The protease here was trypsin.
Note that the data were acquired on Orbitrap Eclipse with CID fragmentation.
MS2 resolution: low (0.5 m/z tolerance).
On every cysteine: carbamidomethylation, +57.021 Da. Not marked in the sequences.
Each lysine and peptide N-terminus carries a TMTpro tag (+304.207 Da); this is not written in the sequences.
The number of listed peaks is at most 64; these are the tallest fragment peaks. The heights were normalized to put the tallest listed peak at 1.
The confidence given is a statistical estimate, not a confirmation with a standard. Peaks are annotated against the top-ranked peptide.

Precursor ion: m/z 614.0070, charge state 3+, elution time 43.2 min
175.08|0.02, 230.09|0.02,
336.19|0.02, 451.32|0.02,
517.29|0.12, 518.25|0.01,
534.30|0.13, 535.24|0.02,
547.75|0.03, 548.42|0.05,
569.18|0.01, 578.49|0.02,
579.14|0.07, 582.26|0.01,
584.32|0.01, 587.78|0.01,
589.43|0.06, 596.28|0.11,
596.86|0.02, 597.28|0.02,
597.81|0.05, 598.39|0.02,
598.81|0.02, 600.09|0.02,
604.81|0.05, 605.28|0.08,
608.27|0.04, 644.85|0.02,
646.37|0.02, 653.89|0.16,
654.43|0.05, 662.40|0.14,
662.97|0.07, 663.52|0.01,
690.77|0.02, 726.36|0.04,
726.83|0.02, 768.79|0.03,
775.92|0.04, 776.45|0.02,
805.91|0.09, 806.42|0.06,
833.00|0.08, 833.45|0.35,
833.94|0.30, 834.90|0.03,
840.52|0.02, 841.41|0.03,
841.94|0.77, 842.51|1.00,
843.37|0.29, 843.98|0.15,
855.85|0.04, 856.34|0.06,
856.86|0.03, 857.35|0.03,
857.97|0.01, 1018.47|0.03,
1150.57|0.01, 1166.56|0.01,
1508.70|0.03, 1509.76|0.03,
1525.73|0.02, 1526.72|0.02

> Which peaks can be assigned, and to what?
175.08: y1 +R | 517.29: y5 | 534.30: b2 +ND | 548.42: b4^2+ +EK | 597.81: b5^2+ +V | 662.40: b6^2+ +E | 726.36: b8^2+ +GA | 775.92: b9^2+ +V | 833.45: b10^2+ +D | 608.27: parent-18^3+ | 518.25: y5 iso1 | 535.24: b2 iso1

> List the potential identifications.
NDEKVEGAVDR
Est. probability: 99%